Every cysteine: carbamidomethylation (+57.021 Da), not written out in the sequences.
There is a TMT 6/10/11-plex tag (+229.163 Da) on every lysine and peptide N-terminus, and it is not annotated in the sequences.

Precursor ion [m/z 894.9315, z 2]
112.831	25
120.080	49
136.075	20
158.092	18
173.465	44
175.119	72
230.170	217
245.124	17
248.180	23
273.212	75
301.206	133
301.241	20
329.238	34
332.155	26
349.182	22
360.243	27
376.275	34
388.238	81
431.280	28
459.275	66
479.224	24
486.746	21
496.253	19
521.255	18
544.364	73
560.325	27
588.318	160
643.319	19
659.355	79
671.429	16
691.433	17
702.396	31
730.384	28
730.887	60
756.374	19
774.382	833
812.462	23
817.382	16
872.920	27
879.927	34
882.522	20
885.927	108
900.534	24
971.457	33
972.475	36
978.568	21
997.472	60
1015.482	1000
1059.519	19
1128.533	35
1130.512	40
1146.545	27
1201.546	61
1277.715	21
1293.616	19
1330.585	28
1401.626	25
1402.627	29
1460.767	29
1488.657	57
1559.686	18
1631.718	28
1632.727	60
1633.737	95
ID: ASAEADPTSSFFSSR [near certain, 99%]
Formula: C74[13C]4H118N19[15N]O28; Mass error: -2.5 ppm; Share of listed intensity explained: 80%; Backbone bonds with an ion: 12 of 14; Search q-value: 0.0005; Source protein: Hydrolase-like protein (CTHT_0025170, G0S5R2); Taxon: Chaetomium thermophilum
Assigned peaks: {"y1+ +R": 175.119, "y3+ +SS": 349.182, "y4+ +F": 496.253, "y5+ +F": 643.319, "y7+ +SS": 817.382, "y9+ +PT": 1015.482, "y10+ +D": 1130.512, "y11+ +A": 1201.546, "y12+ +E": 1330.585, "y13+ +A": 1401.626, "y14+ +S": 1488.657, "b1+ +A": 301.206, "b2+ +S": 388.238, "b3+ +A": 459.275, "b4+ +E": 588.318, "b5+ +A": 659.355, "b6+ +D": 774.382, "b8+ +PT": 972.475, "b9+ +S": 1059.519, "b10+ +S": 1146.545, "b11+ +F": 1293.616, "y1-NH3+": 158.092, "y2-NH3+": 245.124, "y3-NH3+": 332.155, "y4-NH3+": 479.224, "y9-H2O+": 997.472, "b6-H2O+": 756.374, "b10-H2O+": 1128.533, "a1+": 273.212, "a2+": 360.243, "a3+": 431.280, "a4+": 560.325, "parent-H2O++": 885.927, "F immonium": 120.080, "intact tag": 230.170, "y13+ M+1": 1402.627}

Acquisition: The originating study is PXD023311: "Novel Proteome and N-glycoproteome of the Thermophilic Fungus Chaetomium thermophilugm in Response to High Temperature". Sampled organism(s): Thermochaetoides thermophila. The sample: strain: CGMCC 3.17990; material: mycelium; medium: CCM medium; time: 3 days growth; temperature: 30, 50 and 55 °C mixed in one TMT set; fraction: 16. Digestion of the proteins employed trypsin. The fragmentation method was HCD, and the measurements were made on Q Exactive Plus.